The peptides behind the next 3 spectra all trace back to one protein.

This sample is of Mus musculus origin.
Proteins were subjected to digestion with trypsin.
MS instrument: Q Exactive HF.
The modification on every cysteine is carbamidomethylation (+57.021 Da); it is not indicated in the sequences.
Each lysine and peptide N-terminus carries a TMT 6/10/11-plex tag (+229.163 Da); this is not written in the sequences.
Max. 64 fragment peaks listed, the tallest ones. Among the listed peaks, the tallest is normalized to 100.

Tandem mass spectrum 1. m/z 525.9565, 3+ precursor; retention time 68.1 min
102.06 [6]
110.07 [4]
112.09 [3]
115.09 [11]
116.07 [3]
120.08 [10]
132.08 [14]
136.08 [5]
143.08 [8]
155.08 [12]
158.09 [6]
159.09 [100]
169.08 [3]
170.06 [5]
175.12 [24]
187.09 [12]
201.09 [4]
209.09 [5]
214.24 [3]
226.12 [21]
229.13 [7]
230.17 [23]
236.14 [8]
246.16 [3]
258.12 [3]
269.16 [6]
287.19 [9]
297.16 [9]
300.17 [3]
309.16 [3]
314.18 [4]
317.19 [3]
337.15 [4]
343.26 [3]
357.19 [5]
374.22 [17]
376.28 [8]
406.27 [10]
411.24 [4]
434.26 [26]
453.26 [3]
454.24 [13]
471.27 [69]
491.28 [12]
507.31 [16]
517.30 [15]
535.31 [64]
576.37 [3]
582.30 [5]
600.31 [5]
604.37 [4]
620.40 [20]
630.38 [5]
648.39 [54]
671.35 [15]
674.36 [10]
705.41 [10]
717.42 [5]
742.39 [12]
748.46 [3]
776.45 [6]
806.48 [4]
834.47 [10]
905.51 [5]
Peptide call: GFTLWAAEPGAAR
ID confidence: 0.99
Explained peaks:
102.06 [6] E immonium
110.07 [4] none
112.09 [3] R-NH3 immonium
115.09 [11] AA-CO internal
116.07 [3] none
120.08 [10] F immonium
132.08 [14] none
136.08 [5] none
143.08 [8] AA internal
155.08 [12] PG internal
158.09 [6] y1-NH3
159.09 [100] W immonium
169.08 [3] none
170.06 [5] none
175.12 [24] y1
187.09 [12] none
201.09 [4] AE internal
209.09 [5] none
214.24 [3] none
226.12 [21] PGA internal
229.13 [7] y2-NH3
230.17 [23] tag ion
236.14 [8] y5^2
246.16 [3] y2
258.12 [3] WA internal
269.16 [6] none
287.19 [9] b1
297.16 [9] PGAA internal
300.17 [3] y3-NH3
309.16 [3] none
314.18 [4] none
317.19 [3] y3
337.15 [4] none
343.26 [3] none
357.19 [5] y4-NH3
374.22 [17] y4
376.28 [8] none
406.27 [10] a2
411.24 [4] none
434.26 [26] b2
453.26 [3] none
454.24 [13] y5-NH3
471.27 [69] y5
491.28 [12] none
507.31 [16] a3
517.30 [15] b3-H2O
535.31 [64] b3
576.37 [3] none
582.30 [5] y6-H2O
600.31 [5] y6
604.37 [4] none
620.40 [20] a4
630.38 [5] b4-H2O
648.39 [54] b4
671.35 [15] y7
674.36 [10] none
705.41 [10] none
717.42 [5] none
742.39 [12] y8
748.46 [3] none
776.45 [6] none
806.48 [4] a5
834.47 [10] b5
905.51 [5] b6

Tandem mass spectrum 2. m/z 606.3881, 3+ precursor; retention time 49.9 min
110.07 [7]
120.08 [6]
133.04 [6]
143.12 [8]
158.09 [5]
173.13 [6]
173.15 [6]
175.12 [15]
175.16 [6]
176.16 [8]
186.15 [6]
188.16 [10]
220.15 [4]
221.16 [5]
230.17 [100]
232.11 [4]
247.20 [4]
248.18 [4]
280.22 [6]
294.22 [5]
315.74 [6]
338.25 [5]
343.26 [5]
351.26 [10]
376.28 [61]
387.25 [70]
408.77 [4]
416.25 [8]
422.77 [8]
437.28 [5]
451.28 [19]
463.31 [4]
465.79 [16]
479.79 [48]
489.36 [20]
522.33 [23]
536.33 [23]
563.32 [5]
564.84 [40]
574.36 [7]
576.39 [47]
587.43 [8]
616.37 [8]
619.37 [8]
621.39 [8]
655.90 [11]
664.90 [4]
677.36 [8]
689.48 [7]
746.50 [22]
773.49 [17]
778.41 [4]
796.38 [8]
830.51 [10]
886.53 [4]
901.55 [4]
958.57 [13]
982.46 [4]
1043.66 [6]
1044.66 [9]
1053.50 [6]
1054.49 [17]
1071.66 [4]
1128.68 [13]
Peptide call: KADAGGLGISIK
ID confidence: 0.99
Explained peaks:
110.07 [7] none
120.08 [6] none
133.04 [6] none
143.12 [8] none
158.09 [5] none
173.13 [6] none
173.15 [6] none
175.12 [15] none
175.16 [6] none
176.16 [8] none
186.15 [6] none
188.16 [10] none
220.15 [4] none
221.16 [5] none
230.17 [100] tag ion
232.11 [4] none
247.20 [4] none
248.18 [4] none
280.22 [6] none
294.22 [5] b1^2
315.74 [6] none
338.25 [5] none
343.26 [5] none
351.26 [10] none
376.28 [61] y1
387.25 [70] b3^2
408.77 [4] none
416.25 [8] none
422.77 [8] b4^2
437.28 [5] none
451.28 [19] b5^2
463.31 [4] none
465.79 [16] none
479.79 [48] b6^2
489.36 [20] y2
522.33 [23] none
536.33 [23] b7^2
563.32 [5] none
564.84 [40] b8^2
574.36 [7] none
576.39 [47] y3
587.43 [8] b1
616.37 [8] none
619.37 [8] none
621.39 [8] b9^2
655.90 [11] b10-H2O^2
664.90 [4] b10^2
677.36 [8] none
689.48 [7] y4
746.50 [22] y5
773.49 [17] b3
778.41 [4] none
796.38 [8] none
830.51 [10] none
886.53 [4] none
901.55 [4] b5
958.57 [13] b6
982.46 [4] none
1043.66 [6] a7
1044.66 [9] y9
1053.50 [6] none
1054.49 [17] none
1071.66 [4] b7
1128.68 [13] b8

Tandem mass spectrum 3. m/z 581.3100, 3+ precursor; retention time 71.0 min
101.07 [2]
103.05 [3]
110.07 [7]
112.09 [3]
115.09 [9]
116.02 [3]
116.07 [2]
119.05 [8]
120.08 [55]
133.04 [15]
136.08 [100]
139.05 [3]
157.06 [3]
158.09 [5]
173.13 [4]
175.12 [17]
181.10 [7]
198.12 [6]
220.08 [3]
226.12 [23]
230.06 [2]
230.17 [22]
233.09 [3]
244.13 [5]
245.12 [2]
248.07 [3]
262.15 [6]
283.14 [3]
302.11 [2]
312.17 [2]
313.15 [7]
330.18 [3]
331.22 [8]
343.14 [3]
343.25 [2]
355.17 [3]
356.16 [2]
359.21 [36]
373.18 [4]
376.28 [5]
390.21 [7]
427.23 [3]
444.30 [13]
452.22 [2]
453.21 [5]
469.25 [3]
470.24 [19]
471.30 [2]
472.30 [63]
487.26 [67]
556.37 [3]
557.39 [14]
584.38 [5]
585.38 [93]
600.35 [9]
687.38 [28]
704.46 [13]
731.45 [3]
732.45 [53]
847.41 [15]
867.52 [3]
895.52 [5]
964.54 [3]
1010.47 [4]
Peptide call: ELLFYCSLPQSR
ID confidence: 0.99
Explained peaks:
101.07 [2] Q immonium
103.05 [3] none
110.07 [7] none
112.09 [3] R-NH3 immonium
115.09 [9] none
116.02 [3] none
116.07 [2] none
119.05 [8] none
120.08 [55] F immonium
133.04 [15] C(cam) immonium
136.08 [100] Y immonium
139.05 [3] none
157.06 [3] none
158.09 [5] y1-NH3
173.13 [4] none
175.12 [17] y1
181.10 [7] none
198.12 [6] PQ-CO internal
220.08 [3] CS-CO internal
226.12 [23] PQ internal
230.06 [2] CS-H2O internal
230.17 [22] tag ion
233.09 [3] none
244.13 [5] y4^2
245.12 [2] y2-NH3
248.07 [3] CS internal
262.15 [6] y2
283.14 [3] none
302.11 [2] none
312.17 [2] none
313.15 [7] PQS internal
330.18 [3] none
331.22 [8] a1
343.14 [3] none
343.25 [2] none
355.17 [3] none
356.16 [2] none
359.21 [36] b1
373.18 [4] y3-NH3
376.28 [5] none
390.21 [7] y3
427.23 [3] none
444.30 [13] a2
452.22 [2] none
453.21 [5] none
469.25 [3] y4-H2O
470.24 [19] y4-NH3
471.30 [2] none
472.30 [63] b2
487.26 [67] y4
556.37 [3] none
557.39 [14] a3
584.38 [5] none
585.38 [93] b3
600.35 [9] y5
687.38 [28] y6
704.46 [13] a4
731.45 [3] none
732.45 [53] b4
847.41 [15] y7
867.52 [3] a5
895.52 [5] b5
964.54 [3] none
1010.47 [4] y8

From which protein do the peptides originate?
Alpha-1-syntrophin (Snta1, Q61234).

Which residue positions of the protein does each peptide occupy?
KADAGGLGISIK (86-97), ELLFYCSLPQSR (314-325), GFTLWAAEPGAAR (428-440).

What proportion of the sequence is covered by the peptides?
covered=37; length=503 residues; coverage=7%